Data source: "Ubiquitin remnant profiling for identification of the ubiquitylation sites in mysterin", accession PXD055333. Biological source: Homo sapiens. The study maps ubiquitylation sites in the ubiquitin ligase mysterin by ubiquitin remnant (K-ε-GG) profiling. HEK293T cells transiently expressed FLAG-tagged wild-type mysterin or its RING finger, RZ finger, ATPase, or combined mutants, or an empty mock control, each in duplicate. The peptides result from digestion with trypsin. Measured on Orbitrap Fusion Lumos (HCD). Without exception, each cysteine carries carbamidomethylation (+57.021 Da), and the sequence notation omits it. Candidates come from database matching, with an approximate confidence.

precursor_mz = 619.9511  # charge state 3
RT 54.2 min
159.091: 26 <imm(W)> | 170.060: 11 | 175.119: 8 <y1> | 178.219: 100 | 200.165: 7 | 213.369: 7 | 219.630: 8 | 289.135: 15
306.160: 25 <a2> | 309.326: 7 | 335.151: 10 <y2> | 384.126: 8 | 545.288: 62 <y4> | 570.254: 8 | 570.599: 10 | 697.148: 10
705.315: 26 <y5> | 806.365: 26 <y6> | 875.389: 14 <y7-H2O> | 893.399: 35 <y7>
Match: WFTSSNK[GG]STCPLCR
Confidence in the match: probable
Calculated monoisotopic mass: 1856.8298 Da
Intensity explained: 55%
Backbone bonds with an ion: 6 of 13
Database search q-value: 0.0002
Protein: E3 ubiquitin-protein ligase listerin (LTN1, O94822)
Protein's organism: Homo sapiens
Observed mass: 1856.831 Da
Order not shown by the fragments: W1-K7, P11-L12